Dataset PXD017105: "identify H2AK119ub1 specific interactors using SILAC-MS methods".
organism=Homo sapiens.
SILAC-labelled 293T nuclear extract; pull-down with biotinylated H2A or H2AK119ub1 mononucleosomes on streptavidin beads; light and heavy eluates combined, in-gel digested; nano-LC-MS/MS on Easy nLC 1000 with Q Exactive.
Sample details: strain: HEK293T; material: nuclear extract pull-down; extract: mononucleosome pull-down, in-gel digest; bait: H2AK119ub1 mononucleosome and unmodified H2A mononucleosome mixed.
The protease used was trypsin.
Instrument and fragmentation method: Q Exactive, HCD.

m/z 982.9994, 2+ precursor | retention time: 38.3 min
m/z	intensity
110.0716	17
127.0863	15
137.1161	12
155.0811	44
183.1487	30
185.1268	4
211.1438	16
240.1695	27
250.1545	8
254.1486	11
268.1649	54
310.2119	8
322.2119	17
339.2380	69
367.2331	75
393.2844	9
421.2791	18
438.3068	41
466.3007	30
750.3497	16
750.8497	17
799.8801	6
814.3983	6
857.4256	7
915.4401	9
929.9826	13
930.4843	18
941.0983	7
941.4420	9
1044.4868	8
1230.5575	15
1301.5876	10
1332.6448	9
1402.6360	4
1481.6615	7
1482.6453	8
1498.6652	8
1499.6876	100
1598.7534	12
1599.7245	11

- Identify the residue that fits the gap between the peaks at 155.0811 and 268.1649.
  Taking the difference yields 113.0838, in agreement with leucine or isoleucine (L/I), residue mass 113.0841.

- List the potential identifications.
  1. GPIVVPTAGEETSGNSGNLR(+10), probability 99%

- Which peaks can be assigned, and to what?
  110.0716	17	unknown
127.0863	15	a2
137.1161	12	unknown
155.0811	44	b2
183.1487	30	int PI-CO
185.1268	4	y1
211.1438	16	int PI
240.1695	27	a3
250.1545	8	b3-H2O
254.1486	11	unknown
268.1649	54	b3
310.2119	8	int PIV
322.2119	17	unknown
339.2380	69	a4
367.2331	75	b4
393.2844	9	unknown
421.2791	18	unknown
438.3068	41	a5
466.3007	30	b5
750.3497	16	y15(2+)
750.8497	17	y15(2+) iso1
799.8801	6	y16(2+)
814.3983	6	y8
857.4256	7	unknown
915.4401	9	y9
929.9826	13	unknown
930.4843	18	unknown
941.0983	7	unknown
941.4420	9	unknown
1044.4868	8	y10
1230.5575	15	y12
1301.5876	10	y13
1332.6448	9	unknown
1402.6360	4	y14
1481.6615	7	y15-H2O
1482.6453	8	y15-NH3
1498.6652	8	unknown
1499.6876	100	y15
1598.7534	12	y16
1599.7245	11	unknown

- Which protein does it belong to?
  Cytosolic carboxypeptidase 1 (AGTPBP1, Q9UPW5), residues 454 to 473.